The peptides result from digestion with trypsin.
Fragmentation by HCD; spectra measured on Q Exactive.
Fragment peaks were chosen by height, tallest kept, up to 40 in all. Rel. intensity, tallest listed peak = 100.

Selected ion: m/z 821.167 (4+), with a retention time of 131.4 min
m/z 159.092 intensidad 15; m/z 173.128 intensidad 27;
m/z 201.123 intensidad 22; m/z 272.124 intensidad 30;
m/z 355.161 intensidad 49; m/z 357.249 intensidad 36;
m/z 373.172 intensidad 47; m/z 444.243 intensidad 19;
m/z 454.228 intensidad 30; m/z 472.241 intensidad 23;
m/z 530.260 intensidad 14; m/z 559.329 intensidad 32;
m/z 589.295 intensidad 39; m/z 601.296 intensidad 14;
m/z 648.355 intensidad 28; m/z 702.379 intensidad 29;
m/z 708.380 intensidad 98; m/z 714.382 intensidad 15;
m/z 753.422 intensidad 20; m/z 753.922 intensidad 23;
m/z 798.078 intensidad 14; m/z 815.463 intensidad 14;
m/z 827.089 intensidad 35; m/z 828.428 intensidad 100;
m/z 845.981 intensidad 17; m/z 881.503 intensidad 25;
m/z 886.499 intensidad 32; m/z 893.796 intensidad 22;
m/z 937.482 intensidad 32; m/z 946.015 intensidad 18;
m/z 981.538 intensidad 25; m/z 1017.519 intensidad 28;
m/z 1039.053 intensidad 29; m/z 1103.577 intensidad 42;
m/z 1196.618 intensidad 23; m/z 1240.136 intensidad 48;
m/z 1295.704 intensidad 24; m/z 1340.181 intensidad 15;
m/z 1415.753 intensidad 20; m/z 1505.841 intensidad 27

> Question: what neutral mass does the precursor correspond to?
First m/z − 1.00728, then × 4: 3280.639 Da.

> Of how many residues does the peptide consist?
31 amino acid residues.

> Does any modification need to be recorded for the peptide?
Yes, the peptide carries deamidation on N26.

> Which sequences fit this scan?
VGDTVMSISWEDAEAGKPLPEIKPGN(deam)AMPLK - 95%

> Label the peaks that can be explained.
357.249 is y3, 559.329 is y5, 828.428 is y8, 1295.704 is y12, 648.355 is y12++, 1505.841 is y14, 753.422 is y14++, 845.981 is y16++, 881.503 is y17++, 946.015 is y18++, 981.538 is y19++, 1039.053 is y20++, 1103.577 is y21++, 1196.618 is y22++, 798.078 is y22+++, 1240.136 is y23++, 827.089 is y23+++, 1340.181 is y25++, 893.796 is y25+++, 937.482 is y26+++, 272.124 is b3, 373.172 is b4, 472.241 is b5, 355.161 is b4-H2O, 454.228 is b5-H2O, 444.243 is a5, 173.128 is internal TV-CO, 201.123 is internal TV, 159.092 is W immonium, 753.922 is y14++ isotope

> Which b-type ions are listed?
b3, b4 and b5.

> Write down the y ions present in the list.
y3, y5, y8, y12, y14, y16, y17, y18, y19, y20, y21, y22, y23, y25 and y26.

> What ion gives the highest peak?
Peak at m/z 828.428, assigned y8: the last 8 residues (PGNAMPLK), charge 1+.